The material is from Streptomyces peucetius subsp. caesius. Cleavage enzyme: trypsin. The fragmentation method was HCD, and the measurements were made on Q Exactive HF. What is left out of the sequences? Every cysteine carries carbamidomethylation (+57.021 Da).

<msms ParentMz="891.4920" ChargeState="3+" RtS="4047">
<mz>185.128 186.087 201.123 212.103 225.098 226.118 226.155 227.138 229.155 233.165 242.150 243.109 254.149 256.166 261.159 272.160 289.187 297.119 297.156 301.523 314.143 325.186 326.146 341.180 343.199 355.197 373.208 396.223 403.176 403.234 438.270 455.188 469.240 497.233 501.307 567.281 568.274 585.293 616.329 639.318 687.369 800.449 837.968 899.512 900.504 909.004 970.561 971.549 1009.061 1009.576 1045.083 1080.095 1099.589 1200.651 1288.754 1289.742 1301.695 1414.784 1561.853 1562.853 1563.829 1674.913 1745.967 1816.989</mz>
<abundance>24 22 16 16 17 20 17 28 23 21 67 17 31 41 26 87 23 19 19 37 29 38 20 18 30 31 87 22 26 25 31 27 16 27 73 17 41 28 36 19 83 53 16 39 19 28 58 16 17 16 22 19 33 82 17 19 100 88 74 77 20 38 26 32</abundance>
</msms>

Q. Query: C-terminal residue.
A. Lysine (K)

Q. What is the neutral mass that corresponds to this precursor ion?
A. M = (m/z − 1.00728) × 3 = 2671.454 Da.

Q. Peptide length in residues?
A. Number of residues: 26.

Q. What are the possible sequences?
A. SALQNAASIAALFLTTEAVIADKPEK (prob. 0.99)

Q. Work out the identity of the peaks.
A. {"internal-AL": 185.128, "internal-NA": 186.087, "internal-SI": 201.123, "internal-KP": 226.155, "internal-LF-CO": 233.165, "y4-H2O++": 242.150, "internal-QN": 243.109, "b3-H2O": 254.149, "internal-IAA": 256.166, "internal-LF": 261.159, "b3": 272.160, "internal-QNA": 314.143, "internal-DKP": 341.180, "internal-AASI": 343.199, "y3-H2O": 355.197, "y3": 373.208, "internal-AALF": 403.234, "b5-NH3": 497.233, "y4": 501.307, "b6-H2O": 567.281, "b6-NH3": 568.274, "b6": 585.293, "y5": 616.329, "b7-NH3": 639.318, "y6": 687.369, "y7": 800.449, "y15++": 837.968, "y8": 899.512, "y17-NH3++": 900.504, "y17++": 909.004, "y9": 970.561, "y19++": 1009.061, "y21++": 1080.095, "y10": 1099.589, "y11": 1200.651, "y12": 1301.695, "y13": 1414.784, "y14": 1561.853, "y14 isotope": 1562.853, "y15": 1674.913, "y16": 1745.967, "y17": 1816.989}

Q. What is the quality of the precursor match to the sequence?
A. Expected m/z 891.4884; deviation +4.1 ppm.